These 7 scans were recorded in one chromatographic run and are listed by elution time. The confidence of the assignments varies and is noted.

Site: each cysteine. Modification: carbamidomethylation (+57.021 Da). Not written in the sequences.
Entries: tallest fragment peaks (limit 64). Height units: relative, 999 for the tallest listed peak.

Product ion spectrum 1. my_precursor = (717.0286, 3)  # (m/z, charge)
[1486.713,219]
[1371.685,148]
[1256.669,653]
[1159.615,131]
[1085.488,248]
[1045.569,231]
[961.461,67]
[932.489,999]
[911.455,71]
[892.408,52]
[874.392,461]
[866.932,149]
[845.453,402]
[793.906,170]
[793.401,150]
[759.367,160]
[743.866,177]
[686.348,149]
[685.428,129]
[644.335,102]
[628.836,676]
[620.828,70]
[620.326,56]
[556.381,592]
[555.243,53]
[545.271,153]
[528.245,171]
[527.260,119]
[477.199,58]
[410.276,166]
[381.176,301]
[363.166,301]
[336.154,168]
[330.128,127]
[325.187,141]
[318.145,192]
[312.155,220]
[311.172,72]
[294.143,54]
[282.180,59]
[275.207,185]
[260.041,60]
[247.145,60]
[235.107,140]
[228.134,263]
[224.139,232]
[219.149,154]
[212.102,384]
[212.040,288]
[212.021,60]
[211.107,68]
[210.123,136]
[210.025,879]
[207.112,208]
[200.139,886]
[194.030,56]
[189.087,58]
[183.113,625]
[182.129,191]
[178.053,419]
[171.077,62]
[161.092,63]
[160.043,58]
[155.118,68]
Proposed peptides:
* QVTSFVDDPNLSCEPALKK picked at isotope +1, probability 99%
Theoretical neutral mass: 2147.0569 Da
Measured neutral mass: 2148.064 Da (M+1 peak)
Peak labels: {"161.09": "internal TS-CO", "171.08": "internal TS-H2O", "189.09": "internal TS", "200.14": "a2", "207.11": "internal SF-CO", "210.12": "b2-H2O", "211.11": "b2-NH3", "212.10": "internal PN", "219.15": "internal FV-CO", "228.13": "b2", "235.11": "internal SF", "247.15": "internal FV", "275.21": "y2", "282.18": "internal PAL", "311.17": "b3-H2O", "312.16": "b3-NH3", "318.15": "internal TSF-H2O", "325.19": "internal PNL", "330.13": "internal VDD", "336.15": "internal TSF", "410.28": "internal PALK", "477.20": "internal FVDD", "545.27": "b5-H2O", "556.38": "y5", "620.33": "y11-NH3(2+)", "620.83": "y11-NH3(2+) M+1", "628.84": "y11(2+)", "644.34": "b6-H2O", "685.43": "y6", "686.35": "y12(2+)", "743.87": "y13(2+)", "759.37": "b7-H2O", "793.40": "y14(2+)", "793.91": "y14(2+) M+1", "845.45": "y7", "866.93": "y15(2+)", "874.39": "b8-H2O", "892.41": "b8", "932.49": "y8", "1045.57": "y9", "1085.49": "b10-H2O", "1159.62": "y10", "1256.67": "y11", "1371.69": "y12", "1486.71": "y13"}

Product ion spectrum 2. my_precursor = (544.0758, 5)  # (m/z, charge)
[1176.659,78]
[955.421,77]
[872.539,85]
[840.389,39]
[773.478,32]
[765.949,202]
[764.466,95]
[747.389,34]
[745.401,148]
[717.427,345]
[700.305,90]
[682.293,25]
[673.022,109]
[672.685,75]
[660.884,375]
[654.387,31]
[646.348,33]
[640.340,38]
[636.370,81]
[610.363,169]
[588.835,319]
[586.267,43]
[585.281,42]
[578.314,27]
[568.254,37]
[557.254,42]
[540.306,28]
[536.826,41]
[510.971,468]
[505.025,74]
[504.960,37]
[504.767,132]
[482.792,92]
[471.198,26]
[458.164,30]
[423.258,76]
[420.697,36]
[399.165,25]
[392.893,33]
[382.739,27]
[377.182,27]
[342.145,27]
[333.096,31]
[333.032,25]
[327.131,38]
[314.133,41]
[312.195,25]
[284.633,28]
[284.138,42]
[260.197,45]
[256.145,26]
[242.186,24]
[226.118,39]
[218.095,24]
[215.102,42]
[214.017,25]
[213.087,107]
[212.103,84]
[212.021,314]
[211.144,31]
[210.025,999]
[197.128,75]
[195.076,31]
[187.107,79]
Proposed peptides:
* DPNMKNPWDKPTDPDSIKNVYLK picked at isotope +1, probability 99%
Theoretical neutral mass: 2714.3374 Da
Measured neutral mass: 2715.343 Da (M+1 peak)
Peak labels: {"195.08": "b2-H2O", "213.09": "b2", "242.19": "y2-H2O", "260.20": "y2", "284.63": "b5-H2O(2+)", "314.13": "internal PTD", "327.13": "b3", "342.15": "b6-NH3(2+)", "377.18": "internal NVY", "382.74": "y6(2+)", "392.89": "y10(3+)", "399.17": "internal PWD", "423.26": "y3", "458.16": "b4", "482.79": "y8(2+)", "540.31": "y9(2+)", "568.25": "b5-H2O", "578.31": "y15(3+)", "585.28": "internal PNMKN", "586.27": "b5", "588.84": "y10(2+)", "636.37": "y5", "640.34": "y16(3+)", "646.35": "y11(2+)", "672.69": "y17(3+)", "673.02": "y17(3+) M+1", "682.29": "b6-H2O", "700.31": "b6", "745.40": "y13(2+)", "764.47": "y6", "1176.66": "y10"}

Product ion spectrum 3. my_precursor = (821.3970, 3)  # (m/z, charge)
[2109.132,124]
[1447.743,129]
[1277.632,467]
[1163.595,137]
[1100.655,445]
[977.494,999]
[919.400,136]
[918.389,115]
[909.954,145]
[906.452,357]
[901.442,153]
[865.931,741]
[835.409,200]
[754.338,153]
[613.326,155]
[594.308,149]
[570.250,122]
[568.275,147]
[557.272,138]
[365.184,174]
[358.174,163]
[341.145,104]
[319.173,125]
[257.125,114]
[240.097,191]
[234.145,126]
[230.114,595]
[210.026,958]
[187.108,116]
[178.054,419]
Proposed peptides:
* TQQQASSPGEGLNSVAASFHVMSK picked at isotope +1, probability 99%
Theoretical neutral mass: 2460.1703 Da
Measured neutral mass: 2461.169 Da (M+1 peak)
Peak labels: {"187.11": "internal SV", "230.11": "b2", "234.15": "y2", "257.13": "internal QQ", "341.15": "b3-NH3", "358.17": "b3", "365.18": "y3", "557.27": "b5", "568.28": "internal PGEGLN", "835.41": "y7", "865.93": "y17(2+)", "906.45": "y8", "977.49": "y9", "1163.60": "y11", "1277.63": "y12", "1447.74": "y14"}

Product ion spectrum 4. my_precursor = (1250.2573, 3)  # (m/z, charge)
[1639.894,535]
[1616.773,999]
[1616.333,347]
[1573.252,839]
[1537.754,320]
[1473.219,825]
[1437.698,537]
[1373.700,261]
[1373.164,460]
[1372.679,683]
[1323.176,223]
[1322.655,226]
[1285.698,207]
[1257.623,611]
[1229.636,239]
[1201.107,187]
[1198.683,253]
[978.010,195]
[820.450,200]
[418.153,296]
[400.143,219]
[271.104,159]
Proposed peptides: no peptide assigned
Measured neutral mass: 3747.750 Da

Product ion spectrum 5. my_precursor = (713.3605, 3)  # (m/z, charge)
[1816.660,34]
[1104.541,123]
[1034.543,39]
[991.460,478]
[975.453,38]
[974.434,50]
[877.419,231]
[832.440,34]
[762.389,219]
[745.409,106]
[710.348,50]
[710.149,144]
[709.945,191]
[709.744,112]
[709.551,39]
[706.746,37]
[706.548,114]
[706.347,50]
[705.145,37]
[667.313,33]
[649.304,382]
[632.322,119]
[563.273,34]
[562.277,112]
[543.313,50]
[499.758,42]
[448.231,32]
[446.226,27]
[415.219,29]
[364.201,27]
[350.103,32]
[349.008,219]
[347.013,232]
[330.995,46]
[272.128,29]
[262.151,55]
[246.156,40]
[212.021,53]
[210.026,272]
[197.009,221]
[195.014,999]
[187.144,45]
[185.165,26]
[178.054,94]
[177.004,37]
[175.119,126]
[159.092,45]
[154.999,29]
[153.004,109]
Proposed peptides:
* TTKN[+0.9840]SVISTTLNDLSNWSR, probability 90%
Theoretical neutral mass: 2137.0651 Da
Measured neutral mass: 2137.060 Da
Peak labels: {"159.09": "immonium W", "175.12": "y1", "262.15": "y2", "364.20": "b7-H2O(2+)", "415.22": "internal N[+0.9840]SVI", "446.23": "b4", "448.23": "y3", "562.28": "y4", "632.32": "b6", "649.30": "y5", "745.41": "b7", "762.39": "y6", "832.44": "b8", "877.42": "y7", "974.43": "y8-NH3", "991.46": "y8", "1034.54": "b10", "1104.54": "y9"}

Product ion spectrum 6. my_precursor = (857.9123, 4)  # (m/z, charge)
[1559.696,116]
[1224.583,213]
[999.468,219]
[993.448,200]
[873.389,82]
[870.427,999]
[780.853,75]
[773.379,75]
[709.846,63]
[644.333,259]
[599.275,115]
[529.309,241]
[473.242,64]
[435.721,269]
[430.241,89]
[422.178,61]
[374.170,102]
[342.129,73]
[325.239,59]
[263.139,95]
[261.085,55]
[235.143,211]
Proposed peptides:
* YVWPFEVDIMEPSREEPPPQEPEDVGPTR picked at isotope +3, probability 90%
Theoretical neutral mass: 3424.5922 Da
Measured neutral mass: 3427.620 Da (M+3 peak)
Peak labels: {"235.14": "a2", "263.14": "b2", "342.13": "internal PED", "374.17": "internal PFE", "430.24": "y4", "435.72": "y8(2+)", "473.24": "internal PFEV", "529.31": "y5", "599.28": "internal PSREE", "644.33": "y6", "709.85": "y13(2+)", "773.38": "y7", "870.43": "y8", "999.47": "y9", "1224.58": "y11"}

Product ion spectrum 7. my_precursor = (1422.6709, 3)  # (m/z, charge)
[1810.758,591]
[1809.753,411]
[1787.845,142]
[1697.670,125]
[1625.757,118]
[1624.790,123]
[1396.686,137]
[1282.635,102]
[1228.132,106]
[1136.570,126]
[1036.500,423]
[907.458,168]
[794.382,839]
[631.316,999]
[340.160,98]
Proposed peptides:
* LAYGPEPAGCFSGDCNIPGNATLLYDINFVEIYPGSNTR picked at isotope +3, probability 55%
Measured neutral mass: 4264.991 Da (M+3 peak)
Peak labels: {"340.16": "internal PGNA", "631.32": "b6", "794.38": "y7", "907.46": "y8", "1036.50": "y9", "1282.64": "y11", "1396.69": "y12", "1624.79": "y14", "1787.85": "y15", "1809.75": "b17", "1810.76": "b17 M+1"}

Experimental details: Species of origin: Arabidopsis thaliana. Seedlings ground in liquid nitrogen, lysed in Tris/NaCl/Triton buffer; GFP-BPM6 complexes immunoprecipitated with anti-GFP µMACS microbeads (anti-HA beads as negative control), eluted in SDS buffer; LC-MS/MS on Q Exactive. Experimental condition: material: seedlings; genotype: 35S:GFP-BPM6 overexpression; extract: co-immunoprecipitation. The digestion used trypsin. Instrument = Q Exactive.